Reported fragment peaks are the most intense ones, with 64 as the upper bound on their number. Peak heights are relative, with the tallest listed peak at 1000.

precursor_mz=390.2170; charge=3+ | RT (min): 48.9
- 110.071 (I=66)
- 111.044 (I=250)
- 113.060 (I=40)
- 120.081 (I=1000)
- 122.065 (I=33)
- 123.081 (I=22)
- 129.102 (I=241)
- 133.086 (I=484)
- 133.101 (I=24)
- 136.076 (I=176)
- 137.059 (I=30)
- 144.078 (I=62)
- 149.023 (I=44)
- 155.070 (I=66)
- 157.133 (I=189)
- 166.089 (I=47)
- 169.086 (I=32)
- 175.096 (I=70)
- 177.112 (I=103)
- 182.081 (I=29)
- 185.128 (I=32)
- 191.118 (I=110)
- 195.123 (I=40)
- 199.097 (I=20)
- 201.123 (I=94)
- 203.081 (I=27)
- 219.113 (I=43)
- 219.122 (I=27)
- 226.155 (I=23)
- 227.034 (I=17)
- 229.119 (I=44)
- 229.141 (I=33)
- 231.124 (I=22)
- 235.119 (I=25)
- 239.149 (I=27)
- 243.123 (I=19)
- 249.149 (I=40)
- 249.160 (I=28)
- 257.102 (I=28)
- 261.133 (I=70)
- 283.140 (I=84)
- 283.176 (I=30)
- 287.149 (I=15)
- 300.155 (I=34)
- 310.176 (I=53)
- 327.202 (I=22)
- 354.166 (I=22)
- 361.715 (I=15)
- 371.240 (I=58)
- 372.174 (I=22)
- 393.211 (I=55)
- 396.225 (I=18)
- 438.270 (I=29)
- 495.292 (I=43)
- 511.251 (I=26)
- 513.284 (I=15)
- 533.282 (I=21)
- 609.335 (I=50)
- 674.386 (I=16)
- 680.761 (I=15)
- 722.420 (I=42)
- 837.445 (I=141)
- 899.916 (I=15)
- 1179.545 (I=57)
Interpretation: FAIDLNGKKY, probability 99%
Formula: C55H85N13O15; Theoretical neutral mass: 1167.6288 Da; Precursor mass error: +0.3 ppm; Share of listed intensity explained: 38%; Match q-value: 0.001; Species: Homo sapiens
Fragment annotation:
- 110.071 (I=66) = unknown
- 111.044 (I=250) = unknown
- 113.060 (I=40) = unknown
- 120.081 (I=1000) = imm. F
- 122.065 (I=33) = unknown
- 123.081 (I=22) = unknown
- 129.102 (I=241) = unknown
- 133.086 (I=484) = unknown
- 133.101 (I=24) = unknown
- 136.076 (I=176) = imm. Y
- 137.059 (I=30) = unknown
- 144.078 (I=62) = unknown
- 149.023 (I=44) = unknown
- 155.070 (I=66) = unknown
- 157.133 (I=189) = unknown
- 166.089 (I=47) = unknown
- 169.086 (I=32) = unknown
- 175.096 (I=70) = unknown
- 177.112 (I=103) = unknown
- 182.081 (I=29) = y1
- 185.128 (I=32) = unknown
- 191.118 (I=110) = a2
- 195.123 (I=40) = unknown
- 199.097 (I=20) = unknown
- 201.123 (I=94) = unknown
- 203.081 (I=27) = unknown
- 219.113 (I=43) = b2
- 219.122 (I=27) = unknown
- 226.155 (I=23) = unknown
- 227.034 (I=17) = unknown
- 229.119 (I=44) = unknown
- 229.141 (I=33) = unknown
- 231.124 (I=22) = unknown
- 235.119 (I=25) = unknown
- 239.149 (I=27) = unknown
- 243.123 (I=19) = unknown
- 249.149 (I=40) = unknown
- 249.160 (I=28) = unknown
- 257.102 (I=28) = unknown
- 261.133 (I=70) = unknown
- 283.140 (I=84) = unknown
- 283.176 (I=30) = unknown
- 287.149 (I=15) = unknown
- 300.155 (I=34) = AID internal
- 310.176 (I=53) = y2
- 327.202 (I=22) = unknown
- 354.166 (I=22) = unknown
- 361.715 (I=15) = y6^2+
- 371.240 (I=58) = unknown
- 372.174 (I=22) = unknown
- 393.211 (I=55) = unknown
- 396.225 (I=18) = unknown
- 438.270 (I=29) = y3
- 495.292 (I=43) = y4
- 511.251 (I=26) = unknown
- 513.284 (I=15) = unknown
- 533.282 (I=21) = unknown
- 609.335 (I=50) = y5
- 674.386 (I=16) = unknown
- 680.761 (I=15) = unknown
- 722.420 (I=42) = y6
- 837.445 (I=141) = y7
- 899.916 (I=15) = unknown
- 1179.545 (I=57) = unknown

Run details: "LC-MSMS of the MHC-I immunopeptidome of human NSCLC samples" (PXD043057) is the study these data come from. The biological source of the sample is Homo sapiens. Digestion protocol: none (no protease). The instrument in this experiment was orbitrap.